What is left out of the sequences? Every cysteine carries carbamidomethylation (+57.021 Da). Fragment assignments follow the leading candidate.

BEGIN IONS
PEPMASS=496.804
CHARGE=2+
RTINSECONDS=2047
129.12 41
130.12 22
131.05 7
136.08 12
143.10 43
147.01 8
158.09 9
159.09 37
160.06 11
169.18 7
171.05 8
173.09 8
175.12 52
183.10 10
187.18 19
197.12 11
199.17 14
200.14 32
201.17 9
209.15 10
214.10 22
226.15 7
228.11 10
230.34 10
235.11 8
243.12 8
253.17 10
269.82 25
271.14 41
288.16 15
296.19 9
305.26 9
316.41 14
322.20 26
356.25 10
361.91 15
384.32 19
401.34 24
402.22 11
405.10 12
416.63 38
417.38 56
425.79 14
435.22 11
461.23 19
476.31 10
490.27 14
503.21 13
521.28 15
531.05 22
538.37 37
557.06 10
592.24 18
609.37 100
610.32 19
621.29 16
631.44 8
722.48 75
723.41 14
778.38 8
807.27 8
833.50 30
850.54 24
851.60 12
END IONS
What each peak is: 175.12 y1, 288.16 y2, 401.34 y3, 538.37 y4, 269.82 y4++, 609.37 y5, 305.26 y5++, 722.48 y6, 361.91 y6++, 850.54 y7, 425.79 y7++, 143.10 b2, 271.14 b3, 592.24 b6, 158.09 y1-NH3, 833.50 y7-NH3, 253.17 b3-H2O, 243.12 a3, 356.25 a4, 384.32 b4 or y3-NH3, 610.32 y5 isotope, 723.41 y6 isotope, 851.60 y7 isotope
Suggested sequence: AAQLAHLLR
P(correct): 99%
Elemental formula: C44H77N15O11
Calculated monoisotopic mass: 991.5927 Da
Intensity explained: 49%
Cleavages seen: 7 of 8
Residues the ladder does not order: none

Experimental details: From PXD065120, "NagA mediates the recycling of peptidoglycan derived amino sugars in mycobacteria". Sample organism: Mycolicibacterium smegmatis. Protease: trypsin. The experiment used Orbitrap Fusion as its mass spectrometer. MS2 resolution: low (0.5 m/z tolerance).